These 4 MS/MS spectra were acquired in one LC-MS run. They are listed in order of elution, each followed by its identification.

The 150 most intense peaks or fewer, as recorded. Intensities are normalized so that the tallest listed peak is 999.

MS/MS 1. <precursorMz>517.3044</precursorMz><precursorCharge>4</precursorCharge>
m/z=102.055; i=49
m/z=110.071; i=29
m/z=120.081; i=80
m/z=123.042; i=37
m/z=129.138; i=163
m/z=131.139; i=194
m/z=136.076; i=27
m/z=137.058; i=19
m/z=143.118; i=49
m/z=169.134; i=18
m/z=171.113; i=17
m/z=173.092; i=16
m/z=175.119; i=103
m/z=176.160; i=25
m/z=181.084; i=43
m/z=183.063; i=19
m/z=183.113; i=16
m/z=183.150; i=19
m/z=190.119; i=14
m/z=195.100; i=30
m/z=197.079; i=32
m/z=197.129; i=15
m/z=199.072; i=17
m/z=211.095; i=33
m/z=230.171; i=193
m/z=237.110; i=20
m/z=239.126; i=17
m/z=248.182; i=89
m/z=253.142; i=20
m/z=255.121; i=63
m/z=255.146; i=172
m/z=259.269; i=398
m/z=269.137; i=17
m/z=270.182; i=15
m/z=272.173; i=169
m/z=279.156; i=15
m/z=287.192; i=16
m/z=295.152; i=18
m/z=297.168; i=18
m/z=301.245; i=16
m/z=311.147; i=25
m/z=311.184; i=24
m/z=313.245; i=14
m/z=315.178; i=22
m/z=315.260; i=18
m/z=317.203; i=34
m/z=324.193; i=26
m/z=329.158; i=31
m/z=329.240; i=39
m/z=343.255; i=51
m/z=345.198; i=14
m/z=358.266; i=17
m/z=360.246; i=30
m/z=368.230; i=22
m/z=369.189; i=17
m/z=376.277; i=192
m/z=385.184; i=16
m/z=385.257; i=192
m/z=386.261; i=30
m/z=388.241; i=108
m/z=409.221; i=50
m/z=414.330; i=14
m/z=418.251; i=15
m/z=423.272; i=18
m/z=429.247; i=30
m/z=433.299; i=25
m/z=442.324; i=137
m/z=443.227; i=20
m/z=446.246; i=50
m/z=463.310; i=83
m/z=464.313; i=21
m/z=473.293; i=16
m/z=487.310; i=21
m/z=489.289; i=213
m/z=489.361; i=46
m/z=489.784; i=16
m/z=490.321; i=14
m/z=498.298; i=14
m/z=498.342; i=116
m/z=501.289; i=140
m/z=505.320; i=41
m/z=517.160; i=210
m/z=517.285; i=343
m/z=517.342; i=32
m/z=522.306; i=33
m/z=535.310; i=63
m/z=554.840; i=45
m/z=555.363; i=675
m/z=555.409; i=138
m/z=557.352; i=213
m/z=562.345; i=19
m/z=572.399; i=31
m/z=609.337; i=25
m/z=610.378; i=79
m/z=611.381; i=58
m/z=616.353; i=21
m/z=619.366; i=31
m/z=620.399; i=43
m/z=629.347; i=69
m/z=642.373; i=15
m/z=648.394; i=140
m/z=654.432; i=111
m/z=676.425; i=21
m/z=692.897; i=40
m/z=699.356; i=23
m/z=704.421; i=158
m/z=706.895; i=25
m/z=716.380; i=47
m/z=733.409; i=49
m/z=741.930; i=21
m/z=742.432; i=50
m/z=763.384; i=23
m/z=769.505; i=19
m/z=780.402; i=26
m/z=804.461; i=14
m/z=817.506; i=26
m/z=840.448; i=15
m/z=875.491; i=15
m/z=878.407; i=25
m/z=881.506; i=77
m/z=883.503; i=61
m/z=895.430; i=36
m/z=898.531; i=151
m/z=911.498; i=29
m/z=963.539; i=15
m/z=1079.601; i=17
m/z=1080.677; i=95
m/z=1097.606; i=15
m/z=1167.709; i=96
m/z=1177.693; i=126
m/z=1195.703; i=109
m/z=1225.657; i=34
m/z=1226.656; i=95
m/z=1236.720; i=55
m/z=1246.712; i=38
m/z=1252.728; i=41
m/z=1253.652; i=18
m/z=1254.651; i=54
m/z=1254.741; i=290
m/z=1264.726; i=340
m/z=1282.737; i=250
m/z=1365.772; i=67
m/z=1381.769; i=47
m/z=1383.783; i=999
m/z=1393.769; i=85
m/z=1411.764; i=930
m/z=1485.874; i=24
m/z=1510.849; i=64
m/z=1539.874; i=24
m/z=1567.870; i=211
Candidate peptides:
1. [TMT6plex]-GVDQIRPLSSEVGLLPR picked at isotope +1, very high, 99%
Mods: a TMT 6/10/11-plex tag on the N-terminus | Theoretical neutral mass: 2064.1894 Da | Intensity explained: 40% | Measured neutral mass: 2065.188 Da (M+1 peak)
Interpreted peaks: 102.055: immonium E, 129.138: tag reporter, 131.139: tag reporter, 143.118: internal GL-CO, 171.113: internal GL, 175.119: y1+, 230.171: whole tag, 255.146: y2-NH3+, 270.182: internal VGL, 272.173: y2+, 287.192: b1+, 358.266: a2+, 368.230: y3-NH3+, 385.257: y3+, 386.261: y3+ isotope, 473.293: a3+, 489.289: b7-H2O++, 489.784: b7-NH3++, 498.298: b7++, 498.342: y4+, 501.289: b3+, 554.840: b8++, 555.363: y5+, 629.347: b4+, 654.432: y6+, 742.432: b5+, 881.506: b6-NH3+, 898.531: b6+, 1167.709: a9+, 1177.693: b9-H2O+, 1195.703: b9+, 1254.741: a10+, 1264.726: b10-H2O+, 1282.737: b10+, 1393.769: b11-H2O+, 1510.849: b12+, 1539.874: a13+, 1567.870: b13+

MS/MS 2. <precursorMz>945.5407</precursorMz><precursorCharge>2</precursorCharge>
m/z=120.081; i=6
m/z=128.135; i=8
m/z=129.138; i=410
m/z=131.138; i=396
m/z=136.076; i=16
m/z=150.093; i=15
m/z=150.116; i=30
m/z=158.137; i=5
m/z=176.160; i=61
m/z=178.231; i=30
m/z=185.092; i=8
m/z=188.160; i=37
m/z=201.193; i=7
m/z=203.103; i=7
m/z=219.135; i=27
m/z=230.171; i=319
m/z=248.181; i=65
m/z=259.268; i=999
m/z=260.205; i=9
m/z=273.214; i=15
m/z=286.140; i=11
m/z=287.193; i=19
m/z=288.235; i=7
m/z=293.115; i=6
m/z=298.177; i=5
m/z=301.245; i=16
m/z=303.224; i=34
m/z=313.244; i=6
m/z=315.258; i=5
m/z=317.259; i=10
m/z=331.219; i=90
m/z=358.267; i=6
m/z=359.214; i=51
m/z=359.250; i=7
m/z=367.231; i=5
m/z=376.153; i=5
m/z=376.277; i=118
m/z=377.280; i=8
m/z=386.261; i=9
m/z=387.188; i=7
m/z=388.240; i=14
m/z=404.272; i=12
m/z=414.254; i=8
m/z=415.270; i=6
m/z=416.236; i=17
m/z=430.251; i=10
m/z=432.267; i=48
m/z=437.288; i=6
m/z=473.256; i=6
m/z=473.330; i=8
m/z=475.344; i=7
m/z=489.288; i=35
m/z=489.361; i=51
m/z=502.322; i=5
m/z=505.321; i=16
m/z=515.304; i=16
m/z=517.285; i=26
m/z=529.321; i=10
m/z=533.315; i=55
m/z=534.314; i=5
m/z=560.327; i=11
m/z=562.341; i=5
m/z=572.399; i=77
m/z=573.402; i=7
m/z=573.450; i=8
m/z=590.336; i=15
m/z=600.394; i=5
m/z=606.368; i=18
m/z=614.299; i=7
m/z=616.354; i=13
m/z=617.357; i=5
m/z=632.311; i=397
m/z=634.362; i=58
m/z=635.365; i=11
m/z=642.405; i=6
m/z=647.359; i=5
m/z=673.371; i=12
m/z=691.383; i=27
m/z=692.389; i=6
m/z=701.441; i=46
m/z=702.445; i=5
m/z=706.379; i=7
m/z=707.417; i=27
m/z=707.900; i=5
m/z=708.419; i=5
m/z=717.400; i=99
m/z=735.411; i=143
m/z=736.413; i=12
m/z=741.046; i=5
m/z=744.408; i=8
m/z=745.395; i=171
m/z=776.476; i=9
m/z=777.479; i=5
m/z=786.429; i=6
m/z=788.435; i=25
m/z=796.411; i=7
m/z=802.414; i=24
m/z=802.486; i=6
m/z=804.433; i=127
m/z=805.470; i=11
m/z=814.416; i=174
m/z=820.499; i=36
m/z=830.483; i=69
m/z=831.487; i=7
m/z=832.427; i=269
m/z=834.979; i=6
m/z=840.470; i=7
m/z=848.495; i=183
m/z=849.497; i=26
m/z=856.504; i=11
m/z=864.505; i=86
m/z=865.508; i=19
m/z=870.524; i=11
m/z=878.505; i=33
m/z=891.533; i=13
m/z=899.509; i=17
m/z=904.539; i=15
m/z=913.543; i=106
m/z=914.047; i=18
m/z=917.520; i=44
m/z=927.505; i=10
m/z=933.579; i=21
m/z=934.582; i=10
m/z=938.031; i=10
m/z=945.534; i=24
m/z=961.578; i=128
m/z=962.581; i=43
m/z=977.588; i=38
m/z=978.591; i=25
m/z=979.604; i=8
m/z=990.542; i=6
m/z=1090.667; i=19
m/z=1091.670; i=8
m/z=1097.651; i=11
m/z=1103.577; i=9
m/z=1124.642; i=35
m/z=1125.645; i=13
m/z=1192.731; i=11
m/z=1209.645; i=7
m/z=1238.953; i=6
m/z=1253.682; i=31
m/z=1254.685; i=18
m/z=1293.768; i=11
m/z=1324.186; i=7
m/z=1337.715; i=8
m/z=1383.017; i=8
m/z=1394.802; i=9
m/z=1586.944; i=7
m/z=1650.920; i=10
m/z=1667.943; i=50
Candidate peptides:
1. [TMT6plex]-TTTTTLIYEM[Oxidation]LK[TMT6plex] picked at isotope +1, very high, 99%
Mods: a TMT 6/10/11-plex tag on the N-terminus, oxidation on M10 and a TMT 6/10/11-plex tag on K12 | Theoretical neutral mass: 1888.0633 Da | Intensity explained: 46% | Measured neutral mass: 1889.067 Da (M+1 peak)
Interpreted peaks: 128.135: tag reporter, 129.138: tag reporter, 131.138: tag reporter, 136.076: immonium Y, 230.171: whole tag, 303.224: a1+, 331.219: b1+, 358.267: y1-H2O+, 359.250: y1-NH3+, 376.277: y1+, 377.280: y1+ isotope, 404.272: a2+, 414.254: b2-H2O+, 432.267: b2+, 489.361: y2+, 505.321: a3+, 515.304: b3-H2O+, 533.315: b3+, 534.314: b3+ isotope, 572.399: y3-CH4SO+, 573.402: y3-CH4SO+ isotope, 606.368: a4+, 616.354: b4-H2O+, 617.357: b4-H2O+ isotope, 634.362: b4+, 635.365: b4+ isotope, 701.441: y4-CH4SO+, 702.445: y4-CH4SO+ isotope, 707.417: a5+, 708.419: a5+ isotope, 717.400: b5-H2O+, 735.411: b5+, 736.413: b5+ isotope, 820.499: a6+, 830.483: b6-H2O+, 831.487: b6-H2O+ isotope, 848.495: b6+, 849.497: b6+ isotope, 864.505: y5-CH4SO+, 865.508: y5-CH4SO+ isotope, 933.579: a7+, 934.582: a7+ isotope, 961.578: b7+, 962.581: b7+ isotope, 977.588: y6-CH4SO+, 978.591: y6-CH4SO+ isotope, 1090.667: y7-CH4SO+, 1091.670: y7-CH4SO+ isotope, 1124.642: b8+, 1125.645: b8+ isotope, 1253.682: b9+, 1254.685: b9+ isotope

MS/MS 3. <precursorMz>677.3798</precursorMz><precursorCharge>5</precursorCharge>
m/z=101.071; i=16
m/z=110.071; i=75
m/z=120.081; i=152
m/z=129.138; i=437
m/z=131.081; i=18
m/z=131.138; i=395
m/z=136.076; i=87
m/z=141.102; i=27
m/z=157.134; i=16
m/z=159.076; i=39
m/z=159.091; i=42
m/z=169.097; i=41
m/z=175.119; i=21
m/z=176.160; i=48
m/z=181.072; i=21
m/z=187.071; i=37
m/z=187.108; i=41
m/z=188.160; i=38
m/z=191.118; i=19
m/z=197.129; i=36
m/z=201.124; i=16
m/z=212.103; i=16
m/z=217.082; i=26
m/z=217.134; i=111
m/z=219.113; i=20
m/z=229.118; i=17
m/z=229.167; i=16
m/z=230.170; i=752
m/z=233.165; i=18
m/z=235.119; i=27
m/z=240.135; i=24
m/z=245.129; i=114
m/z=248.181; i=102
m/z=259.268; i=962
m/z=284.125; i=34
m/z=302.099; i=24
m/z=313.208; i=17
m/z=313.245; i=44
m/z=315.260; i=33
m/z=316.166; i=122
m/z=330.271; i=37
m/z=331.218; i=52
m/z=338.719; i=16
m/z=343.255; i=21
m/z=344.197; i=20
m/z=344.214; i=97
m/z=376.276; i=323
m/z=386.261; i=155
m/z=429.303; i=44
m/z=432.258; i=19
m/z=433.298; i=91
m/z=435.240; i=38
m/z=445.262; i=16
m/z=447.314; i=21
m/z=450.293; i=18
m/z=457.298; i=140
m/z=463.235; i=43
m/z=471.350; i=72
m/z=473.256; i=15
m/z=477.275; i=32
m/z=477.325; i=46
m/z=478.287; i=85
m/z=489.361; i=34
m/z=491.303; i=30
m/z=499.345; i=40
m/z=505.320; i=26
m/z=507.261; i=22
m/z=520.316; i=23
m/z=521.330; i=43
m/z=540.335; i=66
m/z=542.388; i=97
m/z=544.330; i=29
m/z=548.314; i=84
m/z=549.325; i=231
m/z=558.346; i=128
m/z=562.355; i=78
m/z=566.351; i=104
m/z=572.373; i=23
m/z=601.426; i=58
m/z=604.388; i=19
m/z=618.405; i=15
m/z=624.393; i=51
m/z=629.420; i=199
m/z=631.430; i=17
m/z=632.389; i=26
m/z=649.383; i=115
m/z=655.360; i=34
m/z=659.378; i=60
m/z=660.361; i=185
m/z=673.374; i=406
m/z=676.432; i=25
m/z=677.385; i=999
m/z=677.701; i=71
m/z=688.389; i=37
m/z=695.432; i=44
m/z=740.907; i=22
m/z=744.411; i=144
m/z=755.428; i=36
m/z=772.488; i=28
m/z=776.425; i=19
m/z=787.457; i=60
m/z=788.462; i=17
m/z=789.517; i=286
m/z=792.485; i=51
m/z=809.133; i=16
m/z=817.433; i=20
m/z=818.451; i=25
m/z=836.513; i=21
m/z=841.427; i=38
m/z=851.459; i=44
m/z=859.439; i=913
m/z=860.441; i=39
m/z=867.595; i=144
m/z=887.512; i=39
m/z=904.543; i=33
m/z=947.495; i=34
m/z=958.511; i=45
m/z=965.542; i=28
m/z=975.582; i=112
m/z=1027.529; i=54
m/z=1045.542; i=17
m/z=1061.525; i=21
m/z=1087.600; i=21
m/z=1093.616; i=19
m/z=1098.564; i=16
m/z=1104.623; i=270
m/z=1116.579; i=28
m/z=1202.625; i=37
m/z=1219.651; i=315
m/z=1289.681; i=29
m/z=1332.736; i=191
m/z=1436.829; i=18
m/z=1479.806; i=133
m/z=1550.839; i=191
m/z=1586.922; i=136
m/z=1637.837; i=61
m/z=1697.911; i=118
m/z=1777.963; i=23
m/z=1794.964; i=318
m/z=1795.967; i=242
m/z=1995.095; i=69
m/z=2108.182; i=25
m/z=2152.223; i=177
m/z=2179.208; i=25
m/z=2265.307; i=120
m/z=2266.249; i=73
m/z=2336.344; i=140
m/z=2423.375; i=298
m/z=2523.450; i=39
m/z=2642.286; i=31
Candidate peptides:
1. [TMT6plex]-NLTDADVSALK[TMT6plex]PFAFIDEADISGRK[TMT6plex] picked at isotope +2, very high, 98%
Mods: a TMT 6/10/11-plex tag on the N-terminus, a TMT 6/10/11-plex tag on K11 and a TMT 6/10/11-plex tag on K25 | Theoretical neutral mass: 3379.8596 Da | Intensity explained: 61% | Measured neutral mass: 3381.863 Da (M+2 peak)
Interpreted peaks: 120.081: immonium F, 129.138: tag reporter, 131.081: internal SA-CO, 131.138: tag reporter, 159.076: internal SA, 169.097: internal VS-H2O, 187.071: internal DA, 187.108: internal VS, 191.118: internal FA-CO, 201.124: internal IS, 217.082: internal TD, 217.134: internal PF-CO, 219.113: internal FA, 229.118: internal ID, 230.170: whole tag, 245.129: internal PF, 302.099: internal DAD, 316.166: internal PFA, 338.719: y4++, 344.214: b1+, 376.276: y1+, 386.261: y5-H2O++, 429.303: a2+, 457.298: b2+, 463.235: internal PFAF, 471.350: internal LK[TMT6plex], 540.335: b3-H2O+, 542.388: internal ALK[TMT6plex], 558.346: b3+, 572.373: y3-NH3+, 629.420: internal SALK[TMT6plex], 655.360: b4-H2O+, 673.374: b4+, 744.411: b5+, 772.488: y5-NH3+, 789.517: y5+, 841.427: b6-H2O+, 859.439: b6+, 860.441: b6+ isotope, 887.512: y6-NH3+, 904.543: y6+, 958.511: b7+, 975.582: y7+, 1027.529: b8-H2O+, 1045.542: b8+, 1087.600: y8-NH3+, 1098.564: b9-H2O+, 1104.623: y8+, 1116.579: b9+, 1202.625: y9-NH3+, 1219.651: y9+, 1332.736: y10+, 1479.806: y11+, 1550.839: y12+, 1586.922: b11+, 1697.911: y13+, 1794.964: y14+, 1795.967: y14+ isotope, 2152.223: y15+, 2265.307: y16+, 2336.344: y17+, 2423.375: y18+

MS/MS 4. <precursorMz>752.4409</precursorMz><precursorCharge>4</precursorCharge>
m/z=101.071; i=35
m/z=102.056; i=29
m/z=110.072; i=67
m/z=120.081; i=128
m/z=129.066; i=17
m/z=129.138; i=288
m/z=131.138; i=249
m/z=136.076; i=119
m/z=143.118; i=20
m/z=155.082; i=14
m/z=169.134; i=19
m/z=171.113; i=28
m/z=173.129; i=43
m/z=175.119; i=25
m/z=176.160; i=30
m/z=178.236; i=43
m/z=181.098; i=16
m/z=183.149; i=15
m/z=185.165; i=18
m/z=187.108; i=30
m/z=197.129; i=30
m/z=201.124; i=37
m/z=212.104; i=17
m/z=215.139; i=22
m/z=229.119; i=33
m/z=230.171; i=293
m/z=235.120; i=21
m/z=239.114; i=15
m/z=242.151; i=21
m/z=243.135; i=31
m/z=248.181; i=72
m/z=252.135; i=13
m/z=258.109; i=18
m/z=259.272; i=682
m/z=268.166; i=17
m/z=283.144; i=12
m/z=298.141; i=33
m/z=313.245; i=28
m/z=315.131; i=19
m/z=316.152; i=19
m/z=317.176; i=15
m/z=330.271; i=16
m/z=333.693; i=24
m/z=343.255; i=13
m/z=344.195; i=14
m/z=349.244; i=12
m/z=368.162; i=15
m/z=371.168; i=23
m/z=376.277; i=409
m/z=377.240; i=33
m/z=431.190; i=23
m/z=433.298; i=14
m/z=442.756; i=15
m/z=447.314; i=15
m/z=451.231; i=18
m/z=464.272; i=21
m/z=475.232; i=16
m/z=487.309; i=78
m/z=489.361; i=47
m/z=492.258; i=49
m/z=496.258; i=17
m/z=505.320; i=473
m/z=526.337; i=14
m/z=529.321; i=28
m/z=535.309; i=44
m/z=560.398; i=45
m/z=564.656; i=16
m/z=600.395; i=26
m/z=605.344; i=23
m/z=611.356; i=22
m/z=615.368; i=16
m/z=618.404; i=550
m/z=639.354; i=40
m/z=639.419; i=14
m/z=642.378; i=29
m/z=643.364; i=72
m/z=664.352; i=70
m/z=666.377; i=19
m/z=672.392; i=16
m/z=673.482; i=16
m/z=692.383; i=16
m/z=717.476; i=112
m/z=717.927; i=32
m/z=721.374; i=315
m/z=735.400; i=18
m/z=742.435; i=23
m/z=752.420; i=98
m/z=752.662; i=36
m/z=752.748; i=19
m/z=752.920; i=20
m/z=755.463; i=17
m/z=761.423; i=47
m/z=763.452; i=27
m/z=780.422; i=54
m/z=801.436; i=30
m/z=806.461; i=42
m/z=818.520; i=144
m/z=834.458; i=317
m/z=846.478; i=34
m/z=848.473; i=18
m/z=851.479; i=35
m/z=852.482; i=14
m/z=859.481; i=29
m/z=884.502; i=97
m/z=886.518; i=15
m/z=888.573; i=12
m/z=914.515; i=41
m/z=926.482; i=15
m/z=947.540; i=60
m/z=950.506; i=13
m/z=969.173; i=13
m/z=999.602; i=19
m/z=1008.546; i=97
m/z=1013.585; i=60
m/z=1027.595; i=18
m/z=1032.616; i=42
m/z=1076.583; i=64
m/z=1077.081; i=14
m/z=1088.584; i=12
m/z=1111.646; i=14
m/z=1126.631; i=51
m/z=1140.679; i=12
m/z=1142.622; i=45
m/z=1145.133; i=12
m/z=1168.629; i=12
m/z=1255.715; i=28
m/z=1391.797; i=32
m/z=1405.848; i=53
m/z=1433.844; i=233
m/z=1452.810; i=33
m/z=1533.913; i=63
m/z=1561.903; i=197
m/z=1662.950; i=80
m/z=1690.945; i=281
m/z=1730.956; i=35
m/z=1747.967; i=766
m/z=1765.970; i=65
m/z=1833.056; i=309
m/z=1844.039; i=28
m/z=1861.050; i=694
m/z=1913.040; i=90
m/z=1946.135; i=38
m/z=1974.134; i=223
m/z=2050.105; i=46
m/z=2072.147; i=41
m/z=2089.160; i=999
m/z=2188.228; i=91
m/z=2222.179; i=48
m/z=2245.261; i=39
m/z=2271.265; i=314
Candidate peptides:
1. [TMT6plex]-FSAEGIIEK[TMT6plex]QEGLIDVTVLEK[TMT6plex] picked at isotope +1, very high, 99%
Mods: a TMT 6/10/11-plex tag on the N-terminus, a TMT 6/10/11-plex tag on K9 and a TMT 6/10/11-plex tag on K21 | Theoretical neutral mass: 3004.7305 Da | Intensity explained: 71% | Measured neutral mass: 3005.734 Da (M+1 peak)
Interpreted peaks: 101.071: immonium Q, 102.056: immonium E, 120.081: immonium F, 129.138: tag reporter, 131.138: tag reporter, 143.118: internal GI-CO, 171.113: internal GI, 173.129: internal VT-CO, 201.124: internal VT, 215.139: internal IE-CO, 229.119: internal ID, 230.171: whole tag, 243.135: internal IE, 258.109: internal QE, 298.141: internal DVT-H2O, 315.131: internal QEG, 316.152: internal DVT, 349.244: a1+, 376.277: y1+, 377.240: b1+, 464.272: b2+, 487.309: y2-H2O+, 505.320: y2+, 535.309: b3+, 600.395: y3-H2O+, 615.368: internal EK[TMT6plex]Q, 618.404: y3+, 664.352: b4+, 672.392: internal K[TMT6plex]QEG, 717.476: y4+, 721.374: b5+, 806.461: a6+, 818.520: y5+, 834.458: b6+, 947.540: b7+, 1032.616: y7+, 1076.583: b8+, 1405.848: a9+, 1433.844: b9+, 1533.913: a10+, 1561.903: b10+, 1662.950: a11+, 1690.945: b11+, 1730.956: b12-NH3+, 1747.967: b12+, 1833.056: a13+, 1844.039: b13-NH3+, 1861.050: b13+, 1946.135: a14+, 1974.134: b14+, 2072.147: b15-NH3+, 2089.160: b15+, 2188.228: b16+, 2271.265: b17-H2O+

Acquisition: The sample derives from Bacillus subtilis PY79. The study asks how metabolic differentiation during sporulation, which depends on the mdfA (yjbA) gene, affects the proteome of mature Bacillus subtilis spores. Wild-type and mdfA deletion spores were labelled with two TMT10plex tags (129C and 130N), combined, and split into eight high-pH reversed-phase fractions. Conditions of this sample: strain: PY79; material: mature spores; extract: high pH reversed-phase peptide fraction; fraction: 5. The digestion used trypsin. Run on Orbitrap Fusion.